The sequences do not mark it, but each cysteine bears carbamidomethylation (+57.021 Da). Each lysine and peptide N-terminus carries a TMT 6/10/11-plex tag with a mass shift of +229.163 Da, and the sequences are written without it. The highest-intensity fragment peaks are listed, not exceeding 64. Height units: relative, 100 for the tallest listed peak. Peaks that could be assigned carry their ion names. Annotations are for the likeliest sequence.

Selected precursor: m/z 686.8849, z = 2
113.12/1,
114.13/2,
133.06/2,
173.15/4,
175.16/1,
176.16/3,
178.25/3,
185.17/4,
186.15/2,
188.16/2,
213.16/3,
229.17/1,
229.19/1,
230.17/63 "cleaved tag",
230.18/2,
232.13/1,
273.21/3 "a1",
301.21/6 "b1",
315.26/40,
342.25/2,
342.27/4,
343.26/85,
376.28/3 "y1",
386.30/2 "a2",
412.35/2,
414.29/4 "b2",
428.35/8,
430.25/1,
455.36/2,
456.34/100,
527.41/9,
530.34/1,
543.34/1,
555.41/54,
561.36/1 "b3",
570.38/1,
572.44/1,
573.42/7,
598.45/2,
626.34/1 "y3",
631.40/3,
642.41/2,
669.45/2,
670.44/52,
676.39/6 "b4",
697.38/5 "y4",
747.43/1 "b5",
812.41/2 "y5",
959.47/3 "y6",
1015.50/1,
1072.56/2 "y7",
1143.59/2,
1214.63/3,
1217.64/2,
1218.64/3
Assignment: AIFDASM(+31.99)K
How sure: low

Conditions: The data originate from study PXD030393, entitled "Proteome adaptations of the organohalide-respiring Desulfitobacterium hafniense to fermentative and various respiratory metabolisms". The specimen is from Desulfitobacterium hafniense DCB-2. Sample conditions: strain: DCB-2; material: cells; extract: OFF-Gel peptide fraction; fraction: 06. For digestion, trypsin was used. Spectra were recorded on Orbitrap Fusion Lumos using HCD fragmentation.